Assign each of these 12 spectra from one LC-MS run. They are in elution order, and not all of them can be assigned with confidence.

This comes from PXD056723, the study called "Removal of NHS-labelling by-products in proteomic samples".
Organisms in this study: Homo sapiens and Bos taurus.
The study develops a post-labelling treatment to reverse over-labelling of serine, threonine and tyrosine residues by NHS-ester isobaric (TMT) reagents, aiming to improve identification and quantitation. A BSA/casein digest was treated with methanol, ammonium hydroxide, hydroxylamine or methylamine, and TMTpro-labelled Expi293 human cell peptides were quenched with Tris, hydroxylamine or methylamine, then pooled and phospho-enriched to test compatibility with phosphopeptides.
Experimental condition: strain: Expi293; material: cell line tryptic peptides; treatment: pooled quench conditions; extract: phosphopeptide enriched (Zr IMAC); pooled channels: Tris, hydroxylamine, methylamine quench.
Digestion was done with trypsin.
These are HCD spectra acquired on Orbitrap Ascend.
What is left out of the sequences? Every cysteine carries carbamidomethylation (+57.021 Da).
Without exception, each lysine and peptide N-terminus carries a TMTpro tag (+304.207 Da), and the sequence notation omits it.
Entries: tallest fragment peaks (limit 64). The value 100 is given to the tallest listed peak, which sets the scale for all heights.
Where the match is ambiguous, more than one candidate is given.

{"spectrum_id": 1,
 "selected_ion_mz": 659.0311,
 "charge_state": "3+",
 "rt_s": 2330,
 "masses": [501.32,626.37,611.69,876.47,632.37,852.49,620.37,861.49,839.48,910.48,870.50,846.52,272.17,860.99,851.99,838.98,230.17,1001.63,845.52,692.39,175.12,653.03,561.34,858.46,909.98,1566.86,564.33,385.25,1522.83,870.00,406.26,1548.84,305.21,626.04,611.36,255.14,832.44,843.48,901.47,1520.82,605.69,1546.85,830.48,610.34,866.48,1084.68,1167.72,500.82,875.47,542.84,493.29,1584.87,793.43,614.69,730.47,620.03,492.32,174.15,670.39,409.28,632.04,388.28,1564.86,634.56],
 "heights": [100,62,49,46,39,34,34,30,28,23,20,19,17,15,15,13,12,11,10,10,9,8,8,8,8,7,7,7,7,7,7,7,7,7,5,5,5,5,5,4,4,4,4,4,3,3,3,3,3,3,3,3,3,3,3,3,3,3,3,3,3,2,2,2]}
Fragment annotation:
175.12 y1
255.14 y2-NH3
272.17 y2
305.21 intact tag
385.25 y3
406.26 b1
409.28 y4^2
492.32 y6-H2O^2
493.29 b2
501.32 y6^2
542.84 y7-H3PO4^2
564.33 b3
626.37 parent-H3PO4^3
653.03 parent-H2O^3
692.39 b4
730.47 int. PSKI
793.43 b5
876.47 b6-H3PO4
1001.63 y6
1084.68 y7-H3PO4
Peptide call: TSAQTT[Phospho]PSKIPR 0.99
Matched intensity: 40%
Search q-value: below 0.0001
Organism: Homo sapiens
Order taken from the database: P7-S8

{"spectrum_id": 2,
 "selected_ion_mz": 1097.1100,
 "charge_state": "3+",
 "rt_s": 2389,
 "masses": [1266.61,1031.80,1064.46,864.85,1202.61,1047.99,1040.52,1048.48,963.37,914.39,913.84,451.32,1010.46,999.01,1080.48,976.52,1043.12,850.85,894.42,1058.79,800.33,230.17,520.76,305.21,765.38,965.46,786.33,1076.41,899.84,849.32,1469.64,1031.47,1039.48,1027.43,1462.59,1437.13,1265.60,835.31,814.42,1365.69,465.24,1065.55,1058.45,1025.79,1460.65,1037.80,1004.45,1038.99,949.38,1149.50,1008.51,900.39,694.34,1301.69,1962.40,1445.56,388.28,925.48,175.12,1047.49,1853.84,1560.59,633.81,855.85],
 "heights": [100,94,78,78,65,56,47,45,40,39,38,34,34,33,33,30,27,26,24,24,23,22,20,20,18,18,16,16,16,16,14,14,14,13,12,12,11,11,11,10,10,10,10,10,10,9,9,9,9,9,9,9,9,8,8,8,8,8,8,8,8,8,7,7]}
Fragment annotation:
305.21 intact tag
451.32 y1
465.24 b1
520.76 y6^2
633.81 y8^2
694.34 b3
765.38 b4
814.42 y4
849.32 b12-H3PO4^2
894.42 b5
913.84 b13-H3PO4^2
963.37 b14-H3PO4^2
965.46 b6
976.52 y6-CH4SO
1040.52 y6
1064.46 parent-H3PO4^3
1076.41 b16-H3PO4^2
1080.48 b7
1149.50 b8-H3PO4
1202.61 y8-CH4SO
1266.61 y8
Peptide call: CQTAEADS[Phospho]ES[Phospho]DHEVPEPESEM[Oxidation]K 0.99
Matched intensity: 44%
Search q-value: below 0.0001
Organism: Homo sapiens
Order taken from the database: Q2-T3, S8-V14, P15-E16, P17-E18, S19-M21

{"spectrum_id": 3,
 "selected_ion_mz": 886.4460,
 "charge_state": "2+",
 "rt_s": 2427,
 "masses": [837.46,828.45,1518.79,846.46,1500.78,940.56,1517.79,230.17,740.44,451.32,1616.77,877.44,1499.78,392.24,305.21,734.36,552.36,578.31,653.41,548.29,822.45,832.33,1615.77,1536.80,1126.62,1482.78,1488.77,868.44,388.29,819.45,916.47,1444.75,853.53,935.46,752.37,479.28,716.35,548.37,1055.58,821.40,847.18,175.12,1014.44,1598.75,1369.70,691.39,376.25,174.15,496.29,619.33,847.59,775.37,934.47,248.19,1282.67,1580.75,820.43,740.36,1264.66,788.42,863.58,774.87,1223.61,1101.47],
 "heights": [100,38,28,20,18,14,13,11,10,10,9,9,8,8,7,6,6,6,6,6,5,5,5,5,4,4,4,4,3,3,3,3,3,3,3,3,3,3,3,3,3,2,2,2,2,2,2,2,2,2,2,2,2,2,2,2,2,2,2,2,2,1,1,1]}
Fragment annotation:
305.21 intact tag
392.24 b1
451.32 y1
479.28 b2
548.29 b3-H3PO4
552.36 y2
619.33 b4-H3PO4
653.41 y3
734.36 b5-H3PO4
740.44 y4
821.40 b6-H3PO4
832.33 b5
837.46 parent-H3PO4^2
853.53 y5
877.44 parent-H2O^2
934.47 b7-H3PO4
940.56 y6
1014.44 b7-H2O
1055.58 y7
1101.47 b8-H2O
1126.62 y8
1223.61 b10-H3PO4
1282.67 y10-H3PO4
Peptide call: SSS[Phospho]ADSLSTTK 0.98
Matched intensity: 47%
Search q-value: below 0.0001
Organism: Homo sapiens
Order taken from the database: none

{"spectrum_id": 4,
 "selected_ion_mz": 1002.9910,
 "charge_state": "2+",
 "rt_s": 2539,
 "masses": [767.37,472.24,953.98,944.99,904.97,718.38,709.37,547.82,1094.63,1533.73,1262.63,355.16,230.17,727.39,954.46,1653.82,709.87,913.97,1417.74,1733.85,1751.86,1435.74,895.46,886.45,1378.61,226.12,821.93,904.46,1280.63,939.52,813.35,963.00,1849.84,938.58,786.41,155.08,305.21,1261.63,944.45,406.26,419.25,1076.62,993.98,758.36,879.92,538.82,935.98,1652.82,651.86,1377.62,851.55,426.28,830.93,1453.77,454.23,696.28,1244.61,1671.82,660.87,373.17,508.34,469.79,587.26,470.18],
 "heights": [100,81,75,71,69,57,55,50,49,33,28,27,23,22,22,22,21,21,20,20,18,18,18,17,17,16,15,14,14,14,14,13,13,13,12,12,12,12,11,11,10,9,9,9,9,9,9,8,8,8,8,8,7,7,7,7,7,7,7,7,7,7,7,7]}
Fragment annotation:
226.12 int. PGA
305.21 intact tag
355.16 int. PGAE
419.25 b1
454.23 y5-H2O
472.24 y5
587.26 y6
660.87 b7-H3PO4^2
718.38 b8-H3PO4^2
758.36 b8-H2O^2
767.37 b8^2
813.35 y8
830.93 b11-H3PO4^2
851.55 b2
879.92 b11^2
895.46 b12-H3PO4^2
938.58 b3
944.45 b12^2
993.98 parent-H2O^2
1094.63 b5-H3PO4
1435.74 b8-H3PO4
1533.73 b8
Peptide call: NKSSS[Phospho]PEDPGAEV 0.80 or NKSS[Phospho]SPEDPGAEV 0.20
Positional isomers that this scan does not fully resolve.
Organism: Homo sapiens

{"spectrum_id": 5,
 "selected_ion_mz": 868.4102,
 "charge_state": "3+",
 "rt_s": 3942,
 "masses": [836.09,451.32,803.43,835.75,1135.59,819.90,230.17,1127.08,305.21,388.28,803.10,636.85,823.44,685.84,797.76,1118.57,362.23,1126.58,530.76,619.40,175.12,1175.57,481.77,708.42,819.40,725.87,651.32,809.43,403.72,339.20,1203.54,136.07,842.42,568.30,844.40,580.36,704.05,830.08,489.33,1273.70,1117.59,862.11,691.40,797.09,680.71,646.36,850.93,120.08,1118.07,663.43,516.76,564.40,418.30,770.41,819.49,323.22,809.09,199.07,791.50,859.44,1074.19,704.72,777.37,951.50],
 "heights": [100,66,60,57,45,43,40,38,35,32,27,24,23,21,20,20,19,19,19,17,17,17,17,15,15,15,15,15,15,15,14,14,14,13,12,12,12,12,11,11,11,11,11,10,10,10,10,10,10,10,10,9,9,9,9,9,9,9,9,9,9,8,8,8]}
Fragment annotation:
120.08 imm(F)
305.21 intact tag
339.20 b3-H3PO4^2
403.72 b4-H3PO4^2
451.32 y1
481.77 b6-H3PO4^2
530.76 b6^2
568.30 y7^2
580.36 y2
651.32 b8^2
685.84 b9-H3PO4^2
691.40 y3-NH3
708.42 y3
823.44 y4
835.75 parent-H3PO4^3
836.09 parent-H3PO4^3 isotope
951.50 y5
1117.59 y7-H2O
1118.57 y7-NH3
1135.59 y7
Peptide call: RFS[Phospho]EGVLQS[Phospho]PSQDQEK 0.99
Matched intensity: 43%
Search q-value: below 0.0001
Organism: Homo sapiens
Order taken from the database: R1-V6, L7-Q8, P10-S11

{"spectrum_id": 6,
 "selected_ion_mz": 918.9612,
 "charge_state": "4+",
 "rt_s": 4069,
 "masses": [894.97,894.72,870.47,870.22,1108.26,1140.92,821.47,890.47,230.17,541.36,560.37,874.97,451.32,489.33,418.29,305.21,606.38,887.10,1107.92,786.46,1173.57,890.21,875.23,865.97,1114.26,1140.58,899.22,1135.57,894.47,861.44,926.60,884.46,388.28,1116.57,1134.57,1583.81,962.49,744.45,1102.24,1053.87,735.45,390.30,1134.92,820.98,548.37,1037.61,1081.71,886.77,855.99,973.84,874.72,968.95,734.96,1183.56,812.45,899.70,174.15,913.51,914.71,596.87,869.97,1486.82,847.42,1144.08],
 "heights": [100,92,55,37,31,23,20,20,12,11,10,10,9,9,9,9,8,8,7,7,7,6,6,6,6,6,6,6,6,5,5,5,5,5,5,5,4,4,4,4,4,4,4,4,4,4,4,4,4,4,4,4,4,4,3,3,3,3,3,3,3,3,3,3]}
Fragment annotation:
305.21 intact tag
390.30 a1
418.29 b1
451.32 y1
489.33 b2
541.36 y4^2
560.37 b3
596.87 y5-H2O^2
734.96 b8^2
735.45 b8^2 isotope
786.46 b5
812.45 b10-NH3^2
820.98 b10^2
884.46 y10-H3PO4^2
894.47 parent-H3PO4^4
914.71 parent-NH3^4
1081.71 y4
Peptide call: IAAPELHKGDS[Phospho]DS[Phospho]EEDEPTKK 0.85
Matched intensity: 15%
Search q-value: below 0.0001
Order taken from the database: P4-E5, L6-K8, G9-D10, S11-E17, P18-K20

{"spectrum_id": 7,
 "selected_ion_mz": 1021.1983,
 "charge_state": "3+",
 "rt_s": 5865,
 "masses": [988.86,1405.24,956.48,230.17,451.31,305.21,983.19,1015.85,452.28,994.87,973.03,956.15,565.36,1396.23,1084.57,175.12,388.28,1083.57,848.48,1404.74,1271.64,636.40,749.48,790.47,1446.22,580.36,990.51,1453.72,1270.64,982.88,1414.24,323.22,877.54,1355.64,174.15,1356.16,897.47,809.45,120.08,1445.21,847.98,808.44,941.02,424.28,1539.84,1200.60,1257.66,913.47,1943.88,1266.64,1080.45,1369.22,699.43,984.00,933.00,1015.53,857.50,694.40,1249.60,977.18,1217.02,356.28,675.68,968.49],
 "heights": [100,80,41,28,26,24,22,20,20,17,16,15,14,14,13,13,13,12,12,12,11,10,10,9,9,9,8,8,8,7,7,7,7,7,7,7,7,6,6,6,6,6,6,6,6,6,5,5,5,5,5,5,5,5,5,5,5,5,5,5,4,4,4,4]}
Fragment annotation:
120.08 imm(F)
305.21 intact tag
424.28 a1
451.31 y1
452.28 b1
565.36 b2
580.36 y2
636.40 b3
694.40 y3
749.48 b4
790.47 b9-H3PO4^2
808.44 y4
809.45 y4 isotope
847.98 b10-H3PO4^2
848.48 b10-H3PO4^2 isotope
877.54 b5
941.02 b12-H3PO4^2
1083.57 y6
1084.57 y6 isotope
Peptide call: FLALQS[Phospho]KNSDADFQNNEK 0.50 or FLALQSKNS[Phospho]DADFQNNEK 0.45
Positional isomers that this scan does not fully resolve.
Organism: Homo sapiens

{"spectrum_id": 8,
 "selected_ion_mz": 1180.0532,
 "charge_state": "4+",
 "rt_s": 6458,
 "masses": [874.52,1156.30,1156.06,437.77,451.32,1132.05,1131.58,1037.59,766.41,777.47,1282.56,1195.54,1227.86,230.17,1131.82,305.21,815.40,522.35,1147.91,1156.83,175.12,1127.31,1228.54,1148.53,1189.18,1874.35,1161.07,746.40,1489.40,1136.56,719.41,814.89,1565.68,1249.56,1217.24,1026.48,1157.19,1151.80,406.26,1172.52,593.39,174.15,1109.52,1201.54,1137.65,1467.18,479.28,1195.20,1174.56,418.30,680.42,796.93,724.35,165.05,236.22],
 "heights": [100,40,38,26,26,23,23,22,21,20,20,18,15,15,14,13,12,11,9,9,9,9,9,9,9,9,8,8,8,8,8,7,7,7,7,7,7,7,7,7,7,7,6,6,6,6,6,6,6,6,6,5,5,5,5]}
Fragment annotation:
305.21 intact tag
406.26 b1
437.77 y6^2
451.32 y1
522.35 y2
593.39 y3
680.42 y4
746.40 y11^2
777.47 y5
814.89 b13-H3PO4^2
815.40 b13-H3PO4^2 isotope
874.52 y6
1037.59 y7
Peptide call: TS[Phospho]SNASTISGRLS[Phospho]PIMTEQDDLGEGDVHSMVYPPSAAK 0.20 or TSS[Phospho]NASTISGRLS[Phospho]PIMTEQDDLGEGDVHSMVYPPSAAK 0.15 or TSSNAS[Phospho]TISGRLS[Phospho]PIMTEQDDLGEGDVHSMVYPPSAAK 0.10 or TS[Phospho]SNAS[Phospho]TISGRLSPIMTEQDDLGEGDVHSMVYPPSAAK 0.05
Positional isomers that this scan does not fully resolve.

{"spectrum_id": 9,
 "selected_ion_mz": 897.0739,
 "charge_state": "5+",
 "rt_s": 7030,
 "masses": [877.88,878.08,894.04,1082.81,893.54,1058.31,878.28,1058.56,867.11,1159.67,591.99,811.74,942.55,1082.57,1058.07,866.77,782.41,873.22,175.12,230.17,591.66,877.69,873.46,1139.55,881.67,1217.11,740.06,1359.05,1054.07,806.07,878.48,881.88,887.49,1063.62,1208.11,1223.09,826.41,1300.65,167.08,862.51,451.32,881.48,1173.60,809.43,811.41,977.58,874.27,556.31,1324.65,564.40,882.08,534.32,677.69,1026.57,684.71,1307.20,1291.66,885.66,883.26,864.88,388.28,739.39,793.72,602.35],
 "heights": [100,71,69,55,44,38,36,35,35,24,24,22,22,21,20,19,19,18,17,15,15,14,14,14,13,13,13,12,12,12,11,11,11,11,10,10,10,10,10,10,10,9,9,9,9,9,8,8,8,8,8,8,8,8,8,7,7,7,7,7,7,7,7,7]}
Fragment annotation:
175.12 y1
591.66 b7^3
591.99 b7^3 isotope
602.35 y6
739.39 b10^3
782.41 b11^3
811.41 b12^3
811.74 b12^3 isotope
862.51 y8
878.48 b7-NH3^2
893.54 y14^2
894.04 y14^2 isotope
977.58 b3-H2O
1159.67 y11
1208.11 b12-NH3^2
Peptide call: EEKDKDDQEWESPS[Phospho]PPKPTVFISGVIAR 0.50 or EEKDKDDQEWES[Phospho]PSPPKPTVFISGVIAR 0.40
Positional isomers that this scan does not fully resolve.

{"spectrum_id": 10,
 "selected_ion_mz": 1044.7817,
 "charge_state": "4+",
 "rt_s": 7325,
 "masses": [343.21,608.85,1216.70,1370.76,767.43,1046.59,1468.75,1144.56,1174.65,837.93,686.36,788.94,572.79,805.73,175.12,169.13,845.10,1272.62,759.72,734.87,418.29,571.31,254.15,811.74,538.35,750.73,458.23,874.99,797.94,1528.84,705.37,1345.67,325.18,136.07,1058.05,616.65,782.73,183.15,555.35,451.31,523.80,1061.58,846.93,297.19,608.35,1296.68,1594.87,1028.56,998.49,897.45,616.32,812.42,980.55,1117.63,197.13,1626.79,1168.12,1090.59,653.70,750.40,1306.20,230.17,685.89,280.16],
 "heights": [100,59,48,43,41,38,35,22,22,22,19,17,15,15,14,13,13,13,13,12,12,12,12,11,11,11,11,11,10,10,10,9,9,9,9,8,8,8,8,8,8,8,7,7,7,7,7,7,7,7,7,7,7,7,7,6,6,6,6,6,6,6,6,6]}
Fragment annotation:
136.07 imm(Y)
169.13 int. PV-CO
175.12 y1
197.13 int. PV
254.15 int. PVG
325.18 int. GPLG
343.21 y3
418.29 b1
458.23 y4
523.80 y10-H3PO4^2
555.35 b2
571.31 y5
572.79 y10^2
608.85 b5-H3PO4^2
616.32 b11^3
616.65 b11^3 isotope
685.89 y14-H3PO4^2
705.37 b14^3
734.87 y14^2
750.40 y7-NH3
759.72 b15^3
767.43 y7
797.94 b9-H3PO4^2
837.93 b9-H2O^2
846.93 b9^2
874.99 b11-H3PO4^2
1046.59 y10-H3PO4
1117.63 y11-H3PO4
1144.56 y10
1174.65 y12-H3PO4
1216.70 b5-H3PO4
1272.62 y12
1345.67 b20-H2O^2
1370.76 y14-H3PO4
1468.75 y14
1528.84 y16-H3PO4
Peptide call: IHCKS[Phospho]PPPSPGPLGYSSVGTPVGAPLS[Phospho]PVLDPAR 0.98
Matched intensity: 74%
Organism: Homo sapiens
Order taken from the database: C3-S9, P10-G11, P12-G14, S16-T20, P21-V22, G23-A24, P25-S27, P28-V29, P32-A33

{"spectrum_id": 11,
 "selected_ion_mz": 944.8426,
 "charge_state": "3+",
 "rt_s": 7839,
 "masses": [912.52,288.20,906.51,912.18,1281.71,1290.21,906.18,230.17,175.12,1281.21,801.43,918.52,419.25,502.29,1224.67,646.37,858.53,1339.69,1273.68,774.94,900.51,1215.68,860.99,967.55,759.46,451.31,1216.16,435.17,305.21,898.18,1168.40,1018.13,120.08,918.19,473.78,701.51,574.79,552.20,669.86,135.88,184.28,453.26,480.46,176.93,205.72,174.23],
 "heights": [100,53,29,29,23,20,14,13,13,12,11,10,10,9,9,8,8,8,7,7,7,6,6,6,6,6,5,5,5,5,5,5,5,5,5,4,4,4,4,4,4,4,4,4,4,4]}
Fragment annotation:
175.12 y1
288.20 y2
305.21 intact tag
419.25 b1
502.29 y4
646.37 b3
759.46 b4
774.94 y11^2
801.43 y7
858.53 b5
860.99 y13^2
912.18 parent-H3PO4^3
967.55 b13-H3PO4^2
1273.68 b10-H3PO4
Peptide call: NLNLVSS[Phospho]TASIKDLADVDLR 0.50 or NLNLVS[Phospho]STASIKDLADVDLR 0.45
Positional isomers that this scan does not fully resolve.

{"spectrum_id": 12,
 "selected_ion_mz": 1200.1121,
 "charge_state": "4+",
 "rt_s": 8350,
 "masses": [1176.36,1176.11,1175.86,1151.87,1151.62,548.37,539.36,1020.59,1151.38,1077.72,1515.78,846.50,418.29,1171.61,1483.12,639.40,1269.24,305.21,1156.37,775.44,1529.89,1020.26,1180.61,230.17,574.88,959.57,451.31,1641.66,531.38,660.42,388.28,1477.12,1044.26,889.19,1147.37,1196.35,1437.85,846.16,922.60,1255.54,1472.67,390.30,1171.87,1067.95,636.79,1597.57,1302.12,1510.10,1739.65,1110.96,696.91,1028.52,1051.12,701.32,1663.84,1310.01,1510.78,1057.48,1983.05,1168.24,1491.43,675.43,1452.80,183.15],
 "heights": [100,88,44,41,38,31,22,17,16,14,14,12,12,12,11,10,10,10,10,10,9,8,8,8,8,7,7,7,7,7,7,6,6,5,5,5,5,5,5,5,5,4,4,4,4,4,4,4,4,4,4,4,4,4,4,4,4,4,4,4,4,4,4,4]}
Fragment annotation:
305.21 intact tag
390.30 a1
418.29 b1
451.31 y1
531.38 b2
539.36 y4^2
548.37 y2
574.88 y5^2
639.40 y6^2
660.42 b3
696.91 y7^2
775.44 b4
846.16 y18^3
846.50 y18^3 isotope
1020.26 y23^3
1020.59 y23^3 isotope
1057.48 b6
1077.72 y4
1255.54 b8-H3PO4
1437.85 y21^2
1529.89 y23^2
1597.57 b10
1641.66 b12-H3PO4
1739.65 b12
Peptide call: LLEDS[Phospho]DS[Phospho]EDEAAPSPLQPALRPNPTAILDEAPKPK 0.90
Matched intensity: 30%
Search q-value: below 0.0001
Organism: Homo sapiens
Order taken from the database: S5-D6, S7-E10, P13-S14, P15-Q17, P18-L28, P32-K33